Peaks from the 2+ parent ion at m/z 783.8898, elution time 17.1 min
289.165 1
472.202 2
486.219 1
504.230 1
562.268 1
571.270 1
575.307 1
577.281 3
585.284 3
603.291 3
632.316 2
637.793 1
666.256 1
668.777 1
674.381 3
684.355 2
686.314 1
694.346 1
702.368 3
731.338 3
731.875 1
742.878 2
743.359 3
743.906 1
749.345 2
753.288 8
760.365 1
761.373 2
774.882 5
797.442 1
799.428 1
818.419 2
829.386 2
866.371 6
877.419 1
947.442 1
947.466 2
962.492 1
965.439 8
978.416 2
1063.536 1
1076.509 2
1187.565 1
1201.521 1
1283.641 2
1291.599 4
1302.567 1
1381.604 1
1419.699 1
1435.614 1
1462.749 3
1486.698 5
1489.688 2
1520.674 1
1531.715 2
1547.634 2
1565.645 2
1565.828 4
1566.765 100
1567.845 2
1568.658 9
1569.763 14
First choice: FKSQEEQLELC(+57.02)R, probability 90%
Chemical formula: C66H107N19O23S
Precursor mass error: +9.1 ppm
Precursor neutral mass: 1565.765 Da
Residues the ladder does not order: S3-Q4, E9-R12
Peak assignments:
1566.765 precursor
774.882 precursor-H2O²⁺
1291.599 y10
731.338 b6-H2O
577.281 y4
1076.509 y8
947.466 y7
818.419 y6
749.345 b6
1419.699 y11
637.793 y10-NH3²⁺
877.419 b7

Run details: Cleavage enzyme: trypsin. The mass spectrometer used for acquisition was timsTOF Pro.